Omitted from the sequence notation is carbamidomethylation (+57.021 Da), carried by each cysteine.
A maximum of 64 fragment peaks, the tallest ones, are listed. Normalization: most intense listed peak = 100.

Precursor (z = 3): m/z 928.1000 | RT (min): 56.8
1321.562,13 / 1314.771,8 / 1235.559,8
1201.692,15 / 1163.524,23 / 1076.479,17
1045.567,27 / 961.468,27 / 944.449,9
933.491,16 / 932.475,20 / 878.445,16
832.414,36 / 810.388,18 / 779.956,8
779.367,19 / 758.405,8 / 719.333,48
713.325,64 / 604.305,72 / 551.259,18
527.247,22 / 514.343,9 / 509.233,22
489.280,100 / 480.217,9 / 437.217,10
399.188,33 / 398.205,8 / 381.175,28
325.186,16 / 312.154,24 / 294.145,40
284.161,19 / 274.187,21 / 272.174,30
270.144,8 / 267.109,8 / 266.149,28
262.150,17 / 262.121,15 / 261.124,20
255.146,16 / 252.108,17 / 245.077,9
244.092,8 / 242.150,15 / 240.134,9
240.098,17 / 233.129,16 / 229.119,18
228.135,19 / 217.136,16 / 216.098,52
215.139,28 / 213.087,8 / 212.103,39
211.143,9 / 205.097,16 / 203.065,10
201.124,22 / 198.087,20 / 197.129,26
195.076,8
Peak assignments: 197.13 [int. TL-H2O]; 198.09 [int. SQ-H2O]; 201.12 [int. TV]; 203.07 [int. SD]; 212.10 [b2-H2O]; 213.09 [b2-NH3]; 215.14 [int. TL]; 216.10 [int. SQ]; 228.14 [int. QV]; 229.12 [int. LD]; 245.08 [int. DE]; 274.19 [y2]; 294.15 [y5-NH3(2+)]; 312.15 [b3-NH3]; 398.21 [b4-H2O]; 399.19 [b4-NH3]; 489.28 [y4]; 527.25 [b5-NH3]; 604.31 [y5]; 713.33 [b6-NH3]; 719.33 [y6]; 832.41 [y7]; 944.45 [y8-NH3]; 961.47 [y8]; 1076.48 [y9]; 1163.52 [y10]; 1321.56 [y12]
ID: QTVSQWLQ(deam)TLSGMSASDELDDSQVR (40%); or QTVSQ(deam)WLQTLSGMSASDELDDSQVR (25%); or Q(deam)TVSQWLQTLSGMSASDELDDSQVR (20%); or QTVSQWLQTLSGMSASDELDDSQVR via the M+1 peak (5%)
Protein: Vacuolar protein sorting-associated protein 28 homolog (VPS28, Q9UK41)
Protein's organism: Homo sapiens
Precursor neutral mass: 2781.278 Da

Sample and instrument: Species of origin: Homo sapiens. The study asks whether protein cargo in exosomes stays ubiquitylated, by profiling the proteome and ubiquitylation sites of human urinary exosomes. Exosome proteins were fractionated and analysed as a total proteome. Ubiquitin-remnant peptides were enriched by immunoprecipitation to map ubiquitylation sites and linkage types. Sample details: material: urinary exosomes. Protein digestion was performed with trypsin. Peptide fragmentation: HCD.